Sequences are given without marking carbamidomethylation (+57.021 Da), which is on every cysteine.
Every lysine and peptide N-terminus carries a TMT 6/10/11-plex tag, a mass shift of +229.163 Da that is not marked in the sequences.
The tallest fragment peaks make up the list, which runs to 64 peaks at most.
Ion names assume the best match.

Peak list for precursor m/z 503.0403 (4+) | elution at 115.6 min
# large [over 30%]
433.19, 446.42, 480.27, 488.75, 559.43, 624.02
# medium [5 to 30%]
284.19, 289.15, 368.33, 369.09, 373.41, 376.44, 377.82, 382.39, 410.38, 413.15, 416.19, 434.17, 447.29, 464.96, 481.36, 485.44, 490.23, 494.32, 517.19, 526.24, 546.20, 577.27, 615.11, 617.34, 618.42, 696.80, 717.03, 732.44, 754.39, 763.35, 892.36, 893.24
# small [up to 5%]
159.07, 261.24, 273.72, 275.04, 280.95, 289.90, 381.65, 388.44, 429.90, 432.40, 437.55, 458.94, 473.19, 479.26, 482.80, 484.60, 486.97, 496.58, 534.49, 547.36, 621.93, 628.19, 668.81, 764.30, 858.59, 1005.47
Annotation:
| m/z | ion |
|---|---|
| 433.19 | y2 +GK |
| 546.20 | y3 +L |
| 273.72 | y3++ |
| 617.34 | y4 +A |
| 754.39 | y5 +H |
| 377.82 | y5++ |
| 446.42 | y6++ +H |
| 559.43 | y8++ +LL |
| 373.41 | y8+++ |
| 624.02 | y9++ +E |
| 717.03 | y10++ +W |
| 480.27 | b2 +SY |
| 577.27 | b3 +P |
| 763.35 | b4 +W |
| 892.36 | b5 +E |
| 1005.47 | b6 +L |
| 628.19 | b8++ +LH |
| 696.80 | b9++ +H |
| 732.44 | b10++ +A |
| 488.75 | b10+++ |
| 289.15 | a1 |
| 494.32 | b6-H2O++ or y7-NH3++ |
| 159.07 | immonium W |
| 434.17 | y2 M+1 |
| 481.36 | b2 M+1 |
| 547.36 | y3 M+1 |
| 618.42 | y4 M+1 |
| 764.30 | b4 M+1 |
| 893.24 | b5 M+1 |
Top hit: SYPWELLHHALGK
Probability correct: 99%
PTMs: only the fixed ones | Mass error: +1.0 ppm | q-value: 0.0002

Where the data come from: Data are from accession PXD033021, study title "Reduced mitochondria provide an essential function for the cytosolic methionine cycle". The sample comes from Paratrimastix pyriformis. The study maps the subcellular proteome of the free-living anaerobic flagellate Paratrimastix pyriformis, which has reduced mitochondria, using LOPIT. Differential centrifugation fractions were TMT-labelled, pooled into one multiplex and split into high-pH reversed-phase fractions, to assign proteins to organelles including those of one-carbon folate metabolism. Sample details: material: cells; tmt channels: differential centrifugation subcellular fractions (LOPIT). Proteins were subjected to digestion with trypsin. Fragmentation was carried out by CID, with Orbitrap Fusion as the instrument. Fragment m/z values are accurate only to about 0.5.